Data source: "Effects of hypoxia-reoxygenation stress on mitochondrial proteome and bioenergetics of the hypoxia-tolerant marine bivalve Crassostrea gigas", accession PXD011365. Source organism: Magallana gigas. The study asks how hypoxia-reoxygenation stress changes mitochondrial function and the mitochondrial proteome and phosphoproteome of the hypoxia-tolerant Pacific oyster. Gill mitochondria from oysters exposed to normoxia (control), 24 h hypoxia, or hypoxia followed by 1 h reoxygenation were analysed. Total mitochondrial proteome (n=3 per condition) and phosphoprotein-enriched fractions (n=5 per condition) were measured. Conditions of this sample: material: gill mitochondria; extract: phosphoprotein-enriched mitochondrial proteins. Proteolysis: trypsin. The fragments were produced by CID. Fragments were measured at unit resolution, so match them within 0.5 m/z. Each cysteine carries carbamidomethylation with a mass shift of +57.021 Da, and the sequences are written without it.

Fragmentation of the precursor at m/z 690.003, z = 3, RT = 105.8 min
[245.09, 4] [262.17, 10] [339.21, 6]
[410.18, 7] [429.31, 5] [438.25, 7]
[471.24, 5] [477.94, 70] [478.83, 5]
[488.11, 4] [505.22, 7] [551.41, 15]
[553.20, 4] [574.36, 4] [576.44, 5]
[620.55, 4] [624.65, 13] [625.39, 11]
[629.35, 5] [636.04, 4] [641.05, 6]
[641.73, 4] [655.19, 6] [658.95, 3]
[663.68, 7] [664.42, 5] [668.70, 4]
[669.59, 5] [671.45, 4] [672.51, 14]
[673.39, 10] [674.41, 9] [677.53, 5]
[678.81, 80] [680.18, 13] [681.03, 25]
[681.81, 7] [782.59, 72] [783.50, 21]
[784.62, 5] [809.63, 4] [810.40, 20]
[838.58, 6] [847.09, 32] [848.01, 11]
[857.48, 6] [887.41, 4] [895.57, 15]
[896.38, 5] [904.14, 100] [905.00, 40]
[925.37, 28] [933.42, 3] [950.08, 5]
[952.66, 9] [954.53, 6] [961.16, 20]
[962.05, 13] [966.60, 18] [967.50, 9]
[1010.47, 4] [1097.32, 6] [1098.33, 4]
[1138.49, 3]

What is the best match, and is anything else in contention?
1) FNNEWEFFPPKEISQR (confident)

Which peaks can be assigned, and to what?
245.09 b2-NH3 | 262.17 b2 | 477.94 y8(2+) | 505.22 b4 | 551.41 y9(2+) | 624.65 y10(2+) | 782.59 y12(2+) | 847.09 y13(2+) | 857.48 y7 | 904.14 y14(2+) | 954.53 y8 | 961.16 y15(2+)

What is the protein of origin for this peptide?
Uncharacterized protein (CGI_10006577, K1RC37), residues 568 to 583; number of other genes with the same peptide: 6.

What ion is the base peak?
The peak at m/z 904.14 belongs to y14(2+), i.e. the last 14 residues (NEWEFFPPKEISQR), charge 2+.

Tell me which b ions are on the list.
b2 and b4.